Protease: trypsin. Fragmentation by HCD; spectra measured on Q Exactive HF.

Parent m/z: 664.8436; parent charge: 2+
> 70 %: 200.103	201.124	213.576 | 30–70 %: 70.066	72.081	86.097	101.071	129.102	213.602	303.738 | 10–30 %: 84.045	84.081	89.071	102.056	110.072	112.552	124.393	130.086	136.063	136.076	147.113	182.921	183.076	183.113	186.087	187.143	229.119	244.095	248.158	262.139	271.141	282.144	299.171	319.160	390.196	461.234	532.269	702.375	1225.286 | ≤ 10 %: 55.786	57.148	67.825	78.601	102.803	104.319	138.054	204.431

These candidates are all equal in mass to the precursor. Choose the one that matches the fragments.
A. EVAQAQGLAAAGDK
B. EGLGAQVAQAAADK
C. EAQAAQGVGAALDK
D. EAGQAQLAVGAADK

(A)
The number of matched b and y ions is 8 for A, 2 for B, 2 for C and 3 for D.

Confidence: 99%
Peak identities:
mz,ion
72.081,imm. V
84.045,imm. E-H2O
84.081,imm. K-NH3
86.097,imm. L/I
101.071,imm. Q
102.056,a1
129.102,y1-H2O
130.086,y1-NH3
147.113,y1
200.103,internal-AAG
201.124,a2
229.119,b2
262.139,y2
271.141,internal-AQA
282.144,b3-H2O
299.171,internal-VAQ
319.160,y3
390.196,y4
461.234,y5
532.269,y6
702.375,y8